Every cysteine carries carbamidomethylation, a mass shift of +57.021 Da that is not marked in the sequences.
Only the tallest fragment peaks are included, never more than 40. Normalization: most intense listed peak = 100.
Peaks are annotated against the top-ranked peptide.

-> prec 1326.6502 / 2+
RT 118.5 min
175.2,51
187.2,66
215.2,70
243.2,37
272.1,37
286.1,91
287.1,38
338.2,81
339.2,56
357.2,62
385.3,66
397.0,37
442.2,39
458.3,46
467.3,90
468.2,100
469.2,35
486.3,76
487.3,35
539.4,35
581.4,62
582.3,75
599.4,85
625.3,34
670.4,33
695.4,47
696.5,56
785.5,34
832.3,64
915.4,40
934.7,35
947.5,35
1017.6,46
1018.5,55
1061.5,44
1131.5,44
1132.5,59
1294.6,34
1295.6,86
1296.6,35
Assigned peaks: y1 175.2; a2 187.2; b2 215.2; b3 286.1; y2 338.2; b4 357.2; y3 467.3; b5-H2O 468.2; b5-H2O 13C 469.2; b5 486.3; b6-H2O 581.4; y4 582.3; b6 599.4; b7 670.4; y5 695.4; b8 785.5; y6 832.3; y15^2 934.7; y8 1017.6; b10 1061.5; y9 1131.5; y10 1294.6
Putative peptide: TLAAELADEFLAIYNANHLDEYR
Confidence in the match: confident, 99%
Competing matches: none
Explained intensity: 62%; Cleavages seen: 17 of 22; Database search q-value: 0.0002; Stretches of unproven order: T1-L2, E9-F10, L11-I13, A16-N17

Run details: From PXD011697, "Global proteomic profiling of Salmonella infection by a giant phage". Sample details: organism: Salmonella enterica serovar Typhimurium; material: cells; medium: M9CA medium with glucose. The sample was digested using trypsin. MS/MS acquired on Orbitrap Fusion Lumos. Fragments were measured at unit resolution, so match them within 0.5 m/z.